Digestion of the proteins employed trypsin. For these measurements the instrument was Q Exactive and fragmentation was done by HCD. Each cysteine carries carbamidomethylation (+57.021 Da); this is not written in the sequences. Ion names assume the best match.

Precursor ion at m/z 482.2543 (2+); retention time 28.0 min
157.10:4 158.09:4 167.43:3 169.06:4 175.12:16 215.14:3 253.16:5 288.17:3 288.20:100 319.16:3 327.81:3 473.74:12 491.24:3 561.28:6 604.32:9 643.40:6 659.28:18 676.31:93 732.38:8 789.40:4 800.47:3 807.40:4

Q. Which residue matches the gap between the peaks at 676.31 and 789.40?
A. The gap is 113.09, which matches leucine or isoleucine (L/I), residue mass 113.08.

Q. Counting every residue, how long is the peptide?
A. The peptide is 7 residues long.

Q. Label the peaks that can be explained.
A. 158.09 is y1-NH3, 175.12 is y1, 288.20 is y2, 473.74 is precursor-NH3^2, 561.28 is b4, 659.28 is b5-NH3, 676.31 is b5, 789.40 is b6, 807.40 is y6

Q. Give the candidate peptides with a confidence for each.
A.
#1 RFQEDLR	secure

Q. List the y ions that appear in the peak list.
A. y1, y2 and y6.

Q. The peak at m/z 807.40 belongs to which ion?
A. The peak at m/z 807.40 comes from y6, that is, the last 6 residues (FQEDLR), charge 1+.

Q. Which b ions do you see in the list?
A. b4, b5 and b6.

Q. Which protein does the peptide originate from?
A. CRISPR type III-associated protein domain-containing protein (aq_381, O66702), residues 112 to 118.